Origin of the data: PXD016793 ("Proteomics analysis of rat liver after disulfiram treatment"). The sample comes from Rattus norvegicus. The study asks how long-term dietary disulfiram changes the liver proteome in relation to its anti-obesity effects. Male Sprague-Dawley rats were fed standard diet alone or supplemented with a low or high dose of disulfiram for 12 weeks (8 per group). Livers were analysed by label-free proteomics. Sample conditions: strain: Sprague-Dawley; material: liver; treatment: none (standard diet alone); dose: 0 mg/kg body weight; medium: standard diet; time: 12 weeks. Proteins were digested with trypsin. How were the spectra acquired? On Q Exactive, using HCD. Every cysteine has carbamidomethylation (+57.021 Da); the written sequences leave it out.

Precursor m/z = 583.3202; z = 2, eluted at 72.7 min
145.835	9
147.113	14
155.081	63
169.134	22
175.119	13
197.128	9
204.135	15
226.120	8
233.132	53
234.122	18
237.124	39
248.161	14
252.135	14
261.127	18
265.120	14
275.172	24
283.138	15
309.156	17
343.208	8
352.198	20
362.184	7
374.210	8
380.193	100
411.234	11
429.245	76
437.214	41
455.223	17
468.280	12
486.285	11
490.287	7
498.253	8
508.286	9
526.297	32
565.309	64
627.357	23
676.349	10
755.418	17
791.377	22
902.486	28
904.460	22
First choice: GPPGAGKGTQAPK (85%)
Elemental formula: C50H84N16O16
Matched intensity: 57%
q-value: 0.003
Protein match: Adenylate kinase 2, mitochondrial (Ak2, P29410)
Residues: 22-34
Peptide ends: one end was not made by the enzyme
Residues whose order the peaks leave open: G1-P2, G8-P12
What each peak is:
380.193	b5
429.245	y9++
565.309	b7
155.081	b2
437.214	b6
526.297	y5-H2O
904.460	b11-H2O
352.198	a5
234.122	b3-H2O
309.156	b4
283.138	int(PGAG)
252.135	b3
147.113	y1
411.234	int(PGAGK)
508.286	int(PPGAGK)
226.120	int(PGA)
362.184	b5-H2O